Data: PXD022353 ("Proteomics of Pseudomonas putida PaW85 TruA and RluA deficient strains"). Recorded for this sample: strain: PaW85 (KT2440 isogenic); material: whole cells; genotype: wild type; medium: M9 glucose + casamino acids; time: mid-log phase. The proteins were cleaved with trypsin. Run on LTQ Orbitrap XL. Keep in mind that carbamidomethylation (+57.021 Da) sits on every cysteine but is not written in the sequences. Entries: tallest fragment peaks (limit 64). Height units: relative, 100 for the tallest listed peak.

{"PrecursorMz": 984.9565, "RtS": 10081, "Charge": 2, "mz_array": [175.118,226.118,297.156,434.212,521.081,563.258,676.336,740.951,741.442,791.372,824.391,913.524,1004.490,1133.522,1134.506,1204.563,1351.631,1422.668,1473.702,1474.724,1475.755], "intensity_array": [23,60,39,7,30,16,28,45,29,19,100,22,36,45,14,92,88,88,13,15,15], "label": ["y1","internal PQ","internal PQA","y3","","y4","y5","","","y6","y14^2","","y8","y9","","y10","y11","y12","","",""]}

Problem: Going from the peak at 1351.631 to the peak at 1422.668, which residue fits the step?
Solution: Between the peaks lies a gap of 71.037, matching alanine (A), for which the residue mass is 71.037.

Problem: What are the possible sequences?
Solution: YGTPQAFAENVDIEMQR
Confidence: 99%

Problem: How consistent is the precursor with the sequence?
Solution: The computed m/z is 984.9596; the error is therefore -3.2 ppm.

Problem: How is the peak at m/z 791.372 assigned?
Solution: The ion at m/z 791.372 is y6, corresponding to the last 6 residues (DIEMQR), charge 1+.

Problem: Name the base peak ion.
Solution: That peak, m/z 824.391, is y14^2: the last 14 residues (PQAFAENVDIEMQR), charge 2+.